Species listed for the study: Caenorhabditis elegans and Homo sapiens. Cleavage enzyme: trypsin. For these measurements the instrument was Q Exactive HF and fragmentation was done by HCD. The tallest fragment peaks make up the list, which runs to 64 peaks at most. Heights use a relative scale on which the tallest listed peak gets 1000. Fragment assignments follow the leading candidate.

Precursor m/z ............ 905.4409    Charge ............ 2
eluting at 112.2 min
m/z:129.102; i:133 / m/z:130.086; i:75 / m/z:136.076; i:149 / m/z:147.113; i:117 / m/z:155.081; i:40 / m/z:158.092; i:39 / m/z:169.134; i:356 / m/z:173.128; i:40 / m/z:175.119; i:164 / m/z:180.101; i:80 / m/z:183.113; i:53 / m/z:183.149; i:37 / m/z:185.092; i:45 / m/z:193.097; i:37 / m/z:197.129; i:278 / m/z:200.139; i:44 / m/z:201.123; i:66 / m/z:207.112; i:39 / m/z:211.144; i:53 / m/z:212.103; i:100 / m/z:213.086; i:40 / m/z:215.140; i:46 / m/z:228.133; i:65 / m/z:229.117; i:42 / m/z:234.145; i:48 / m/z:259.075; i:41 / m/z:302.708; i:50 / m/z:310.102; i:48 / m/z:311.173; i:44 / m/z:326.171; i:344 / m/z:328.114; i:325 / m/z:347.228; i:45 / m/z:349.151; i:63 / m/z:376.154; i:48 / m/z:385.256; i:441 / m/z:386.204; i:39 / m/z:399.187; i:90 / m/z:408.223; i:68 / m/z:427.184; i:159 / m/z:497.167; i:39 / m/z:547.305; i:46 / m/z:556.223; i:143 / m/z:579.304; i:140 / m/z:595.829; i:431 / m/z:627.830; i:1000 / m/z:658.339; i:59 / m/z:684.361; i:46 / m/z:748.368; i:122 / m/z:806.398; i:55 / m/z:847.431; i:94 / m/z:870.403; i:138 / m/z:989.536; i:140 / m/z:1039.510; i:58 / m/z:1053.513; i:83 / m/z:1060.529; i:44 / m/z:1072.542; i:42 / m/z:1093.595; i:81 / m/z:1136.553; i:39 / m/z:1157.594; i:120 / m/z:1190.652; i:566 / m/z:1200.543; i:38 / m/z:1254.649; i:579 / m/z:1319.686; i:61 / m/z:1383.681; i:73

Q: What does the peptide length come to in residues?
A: The peptide is 16 residues long.

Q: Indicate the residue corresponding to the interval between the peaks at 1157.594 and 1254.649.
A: Delta = 97.055; match: proline (P) (residue mass 97.053).

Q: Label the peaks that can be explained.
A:
175.119 y1
385.256 y3
748.368 y6
847.431 y7
1157.594 y10
579.304 y10^2
1254.649 y11
627.830 y11^2
1383.681 y12
328.114 b3
427.184 b4
556.223 b5
158.092 y1-NH3
1093.595 y10-CH4SO
547.305 y10-CH4SO^2
1190.652 y11-CH4SO
595.829 y11-CH4SO^2
310.102 b3-H2O
399.187 a4
169.134 internal-PV-CO
173.128 internal-VT-CO
183.113 internal-VT-H2O
183.149 internal-PI-CO
185.092 internal-DP-CO
197.129 internal-PV
201.123 internal-VT
211.144 internal-PI
212.103 internal-PN
213.086 internal-DP
229.117 internal-VE
311.173 internal-PNV
326.171 internal-PVE
408.223 internal-PPNV

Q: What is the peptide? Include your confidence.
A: DDPVEPPNVVTM[Oxidation]DPIR, probability 0.99

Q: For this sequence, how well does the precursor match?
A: m/z calculated: 905.4380. Resulting error: +3.2 ppm.